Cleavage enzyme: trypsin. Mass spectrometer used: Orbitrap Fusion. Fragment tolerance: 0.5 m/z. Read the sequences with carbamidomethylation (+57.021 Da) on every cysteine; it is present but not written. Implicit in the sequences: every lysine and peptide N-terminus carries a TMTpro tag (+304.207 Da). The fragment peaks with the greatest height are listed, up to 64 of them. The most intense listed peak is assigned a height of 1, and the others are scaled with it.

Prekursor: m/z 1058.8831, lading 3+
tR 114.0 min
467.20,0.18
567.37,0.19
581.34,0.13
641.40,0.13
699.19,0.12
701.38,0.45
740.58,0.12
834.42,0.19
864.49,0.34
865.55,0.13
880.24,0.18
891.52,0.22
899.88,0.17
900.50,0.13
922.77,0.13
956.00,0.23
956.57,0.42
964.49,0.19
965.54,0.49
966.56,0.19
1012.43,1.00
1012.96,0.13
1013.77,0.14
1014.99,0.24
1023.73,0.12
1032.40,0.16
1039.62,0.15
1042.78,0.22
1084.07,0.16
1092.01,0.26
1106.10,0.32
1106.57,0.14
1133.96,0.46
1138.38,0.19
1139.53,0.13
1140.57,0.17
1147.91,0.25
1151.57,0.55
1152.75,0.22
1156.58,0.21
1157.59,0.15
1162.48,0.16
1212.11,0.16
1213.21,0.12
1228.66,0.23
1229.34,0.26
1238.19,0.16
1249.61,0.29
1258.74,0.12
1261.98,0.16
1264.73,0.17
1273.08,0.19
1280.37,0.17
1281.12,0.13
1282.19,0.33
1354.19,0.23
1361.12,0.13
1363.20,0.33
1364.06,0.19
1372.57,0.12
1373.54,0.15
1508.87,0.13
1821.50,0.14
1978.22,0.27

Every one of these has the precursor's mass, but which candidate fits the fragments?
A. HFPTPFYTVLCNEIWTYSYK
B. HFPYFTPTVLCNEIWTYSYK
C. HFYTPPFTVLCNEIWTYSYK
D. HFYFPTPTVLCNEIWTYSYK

Option D, HFYFPTPTVLCNEIWTYSYK. b and y ion matches: 11 for A, 12 for B, 12 for C and 15 for D.

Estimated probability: 0.99
Fragment ions: 1012.43 -> b14++, 1151.57 -> y6, 965.54 -> y5, 701.38 -> y3, 864.49 -> y4, 956.00 -> b13++, 1228.66 -> b17-H2O++, 1152.75 -> y6 M+1, 1156.58 -> b16++, 1138.38 -> y16++, 834.42 -> y10++ or b11++, 966.56 -> y5 M+1, 1264.73 -> y7, 1212.11 -> y17++, 1039.62 -> y14++, 865.55 -> y4 M+1, 1281.12 -> b18++